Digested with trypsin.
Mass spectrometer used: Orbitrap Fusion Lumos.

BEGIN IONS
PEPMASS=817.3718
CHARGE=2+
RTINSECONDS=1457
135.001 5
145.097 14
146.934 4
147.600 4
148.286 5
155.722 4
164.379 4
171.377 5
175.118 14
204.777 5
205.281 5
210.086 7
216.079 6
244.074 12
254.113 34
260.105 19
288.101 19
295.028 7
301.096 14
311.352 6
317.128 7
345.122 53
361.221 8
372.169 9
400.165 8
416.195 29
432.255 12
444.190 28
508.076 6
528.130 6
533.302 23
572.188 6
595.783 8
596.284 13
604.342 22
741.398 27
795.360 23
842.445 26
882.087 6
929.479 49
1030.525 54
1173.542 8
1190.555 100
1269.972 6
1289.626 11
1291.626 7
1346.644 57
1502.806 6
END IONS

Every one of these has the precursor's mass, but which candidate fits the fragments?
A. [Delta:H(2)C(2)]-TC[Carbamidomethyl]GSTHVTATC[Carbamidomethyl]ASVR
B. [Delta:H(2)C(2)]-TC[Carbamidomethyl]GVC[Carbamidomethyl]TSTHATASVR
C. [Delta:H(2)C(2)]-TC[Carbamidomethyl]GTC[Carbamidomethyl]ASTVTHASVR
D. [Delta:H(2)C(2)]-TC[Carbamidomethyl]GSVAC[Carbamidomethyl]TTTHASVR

Option: B; peptide: [Delta:H(2)C(2)]-TC[Carbamidomethyl]GVC[Carbamidomethyl]TSTHATASVR. Totals of matched b and y ions: 7 for A, 16 for B, 7 for C and 7 for D.

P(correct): 85%
Interpreted peaks:
1190.555 → y11
1346.644 → y13
1030.525 → y10
345.122 → b3
929.479 → y9
416.195 → a4
444.190 → b4
741.398 → y7
842.445 → y8
533.302 → y5
604.342 → y6
260.105 → a2
288.101 → b2
175.118 → y1
432.255 → y4
1289.626 → y12
595.783 → y11++
361.221 → y3
317.128 → a3